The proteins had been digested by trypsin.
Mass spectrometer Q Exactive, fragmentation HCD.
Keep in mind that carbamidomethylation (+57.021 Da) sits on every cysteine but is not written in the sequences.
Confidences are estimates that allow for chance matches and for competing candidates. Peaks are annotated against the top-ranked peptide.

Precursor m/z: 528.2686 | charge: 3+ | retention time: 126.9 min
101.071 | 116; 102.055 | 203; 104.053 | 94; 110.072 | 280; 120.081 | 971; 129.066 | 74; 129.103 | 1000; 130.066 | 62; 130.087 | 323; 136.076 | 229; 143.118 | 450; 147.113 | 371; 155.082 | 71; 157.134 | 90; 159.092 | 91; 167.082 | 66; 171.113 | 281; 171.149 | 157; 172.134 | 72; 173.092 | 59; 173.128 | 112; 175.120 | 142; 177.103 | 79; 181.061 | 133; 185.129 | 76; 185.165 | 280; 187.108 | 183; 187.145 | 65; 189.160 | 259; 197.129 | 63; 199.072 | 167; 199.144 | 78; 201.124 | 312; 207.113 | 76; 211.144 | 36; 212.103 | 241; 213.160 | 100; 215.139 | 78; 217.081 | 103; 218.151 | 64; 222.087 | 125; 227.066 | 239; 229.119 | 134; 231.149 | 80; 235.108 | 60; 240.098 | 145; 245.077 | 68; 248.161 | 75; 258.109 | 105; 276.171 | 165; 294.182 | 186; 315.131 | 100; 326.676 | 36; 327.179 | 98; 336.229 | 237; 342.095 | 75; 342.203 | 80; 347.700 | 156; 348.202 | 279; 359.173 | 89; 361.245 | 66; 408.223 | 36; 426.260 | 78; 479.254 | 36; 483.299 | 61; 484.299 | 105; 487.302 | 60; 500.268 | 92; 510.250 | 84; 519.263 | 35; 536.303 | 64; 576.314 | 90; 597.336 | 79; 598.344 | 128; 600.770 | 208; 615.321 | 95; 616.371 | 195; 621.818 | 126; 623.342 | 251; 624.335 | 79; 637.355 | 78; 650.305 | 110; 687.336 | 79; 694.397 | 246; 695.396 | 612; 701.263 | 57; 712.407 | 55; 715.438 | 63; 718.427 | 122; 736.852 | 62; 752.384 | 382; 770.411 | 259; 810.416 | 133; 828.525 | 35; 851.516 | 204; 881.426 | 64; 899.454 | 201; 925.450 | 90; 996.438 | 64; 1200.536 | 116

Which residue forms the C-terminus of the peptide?
Lysine, symbol K.

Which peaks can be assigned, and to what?
imm. E = 102.055 | imm. H = 110.072 | imm. F = 120.081 | y1-H2O = 129.103 | y1-NH3 = 130.087 | imm. Y = 136.076 | a2 = 143.118 | y1 = 147.113 | b2 = 171.113 | y2-NH3 = 201.124 | y2 = 218.151 | y10^2 = 600.770 | y5 = 615.321 | y11^2 = 650.305 | y6 = 752.384 | y7 = 881.426 | y8 = 996.438 | y10 = 1200.536

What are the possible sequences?
AVLVGFDEHFSYAK [99%]